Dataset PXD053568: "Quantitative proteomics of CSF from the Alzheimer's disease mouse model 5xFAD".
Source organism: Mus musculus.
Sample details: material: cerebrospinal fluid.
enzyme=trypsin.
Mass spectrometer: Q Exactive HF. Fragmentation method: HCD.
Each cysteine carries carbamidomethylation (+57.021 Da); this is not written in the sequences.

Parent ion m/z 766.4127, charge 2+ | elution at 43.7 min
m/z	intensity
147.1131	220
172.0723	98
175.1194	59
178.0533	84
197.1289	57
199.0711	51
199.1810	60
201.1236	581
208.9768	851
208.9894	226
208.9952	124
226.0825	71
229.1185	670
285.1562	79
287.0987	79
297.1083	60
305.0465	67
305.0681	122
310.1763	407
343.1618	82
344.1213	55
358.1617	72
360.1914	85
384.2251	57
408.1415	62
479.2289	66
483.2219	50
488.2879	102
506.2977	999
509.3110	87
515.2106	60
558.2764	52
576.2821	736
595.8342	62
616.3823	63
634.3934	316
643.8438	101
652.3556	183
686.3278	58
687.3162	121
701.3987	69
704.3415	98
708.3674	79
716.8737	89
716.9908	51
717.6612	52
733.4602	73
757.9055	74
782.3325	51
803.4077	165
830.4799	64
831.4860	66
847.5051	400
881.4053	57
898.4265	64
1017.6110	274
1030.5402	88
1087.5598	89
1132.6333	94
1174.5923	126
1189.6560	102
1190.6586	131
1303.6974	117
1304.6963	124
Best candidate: VENGDGINVKPVYK
ID confidence: low
Close rivals: VENGDGLNVKPVYK, low
The I/L forms fit the peaks equally well.
Annotated peaks (first sequence): y1 (147.1131), int(NG) (172.0723), int(PV) (197.1289), a2 (201.1236), b2 (229.1185), int(GIN) (285.1562), int(NGD) (287.0987), y2 (310.1763), b3 (343.1618), int(NGDG) (344.1213), int(PVY) (360.1914), int(GINV) (384.2251), y4-18 (488.2879), y4 (506.2977), y9^2 (509.3110), b5 (515.2106), y5 (634.3934), y12-17^2 (643.8438), y12^2 (652.3556), y13-17^2 (708.3674), y13^2 (716.8737), y6 (733.4602), b8-17 (782.3325), y7-17 (830.4799), y7-17 iso1 (831.4860), y7 (847.5051), b9-17 (881.4053), b9 (898.4265), y9 (1017.6110), y10 (1132.6333), y11 (1189.6560), y11 iso1 (1190.6586), y12 (1303.6974), y12 iso1 (1304.6963)